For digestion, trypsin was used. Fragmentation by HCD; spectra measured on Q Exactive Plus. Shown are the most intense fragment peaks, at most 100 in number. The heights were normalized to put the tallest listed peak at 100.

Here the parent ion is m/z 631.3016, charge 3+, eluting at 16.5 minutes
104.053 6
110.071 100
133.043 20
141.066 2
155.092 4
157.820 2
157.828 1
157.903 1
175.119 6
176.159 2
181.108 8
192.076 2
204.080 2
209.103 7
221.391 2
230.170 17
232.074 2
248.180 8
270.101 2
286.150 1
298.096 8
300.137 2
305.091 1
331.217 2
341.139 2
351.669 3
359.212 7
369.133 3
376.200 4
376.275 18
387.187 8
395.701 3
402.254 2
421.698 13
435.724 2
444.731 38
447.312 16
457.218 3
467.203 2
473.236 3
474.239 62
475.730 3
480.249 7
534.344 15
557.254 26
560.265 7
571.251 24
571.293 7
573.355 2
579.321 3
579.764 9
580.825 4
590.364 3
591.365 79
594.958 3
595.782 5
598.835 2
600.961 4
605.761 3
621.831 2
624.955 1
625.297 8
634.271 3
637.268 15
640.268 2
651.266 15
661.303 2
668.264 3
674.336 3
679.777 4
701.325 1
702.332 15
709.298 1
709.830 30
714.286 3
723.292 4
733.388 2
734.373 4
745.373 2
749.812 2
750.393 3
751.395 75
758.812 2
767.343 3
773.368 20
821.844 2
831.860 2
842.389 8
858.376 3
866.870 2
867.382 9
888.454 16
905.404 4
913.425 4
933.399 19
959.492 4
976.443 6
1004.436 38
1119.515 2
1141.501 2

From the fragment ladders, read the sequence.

The precursor, m/z 631.3016 with charge state 3+, has neutral mass 1890.883 Da.

Reading from the C-terminal end, the y series starts at water plus a proton (19.018):
y1 376.275: +357.257 = K(+229.16)
y2 447.312: +71.037 = A
y3 534.344: +87.032 = S
y4 591.365: +57.021 = G
y5 751.395: +160.030 = C(+57.02)
y6 888.454: +137.059 = H
y7 959.492: +71.038 = A
y8 1119.515: +160.023 = C(+57.02)
Between the last y ion and the whole peptide (MH+): 772.38 = unidentified residues

The b ladder begins at 1.007 (a proton) and is read from the N-terminus:
b1 359.212: +358.205 = E with the terminal +229.16
b2 474.239: +115.027 = D
b3 571.293: +97.054 = P
b4 702.332: +131.039 = M
b5 773.368: +71.036 = A
b6 933.399: +160.031 = C(+57.02)
b7 1004.436: +71.037 = A
b8 1141.501: +137.065 = H

Answer: the peptide is (+229.16)-EDPMAC(+57.02)AHC(+57.02)GSAK(+229.16), with calculated mass 1890.879 Da.

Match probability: 0.99
Annotation:
y1 +K(+229.16) 376.275
y2 +A 447.312
y3 +S 534.344
y4 +G 591.365
y5 +C(+57.02) 751.395
y5^2 376.200
y6 +H 888.454
y6^2 444.731
y7 +A 959.492
y7^2 480.249
y8 +C(+57.02) 1119.515
y8^2 560.265
y9^2 +A 595.782
y10^2 +M 661.303
y11^2 +P 709.830
y12^2 +D 767.343
b1 +(+229.16)-E 359.212
b2 +D 474.239
b3 +P 571.293
b4 +M 702.332
b5 +A 773.368
b6 +C(+57.02) 933.399
b7 +A 1004.436
b8 +H 1141.501
b8^2 571.251
b9^2 +C(+57.02) 651.266
b10^2 +G 679.777
b11^2 +S 723.292
b12^2 +A 758.812
y4-H2O 573.355
y5-H2O 733.388
y5-NH3 734.373
y6-H2O^2 435.724
b11-H2O^2 714.286
b12-H2O^2 749.812
a1 331.217
a4 674.336
a5 745.373
a6 905.404
a7 976.443
p-H2O^3 625.297
AH-CO internal 181.108
AC(+57.02)-CO internal 204.080
AH internal 209.103
AC(+57.02) internal 232.074
HC(+57.02)-CO internal 270.101
HC(+57.02) internal 298.096
PMA internal 300.137
C(+57.02)GS internal 305.091
C(+57.02)AH internal 369.133
PMAC(+57.02)AH internal 668.264
imm M 104.053
imm H 110.071
imm C(cam) 133.043
whole tag 230.170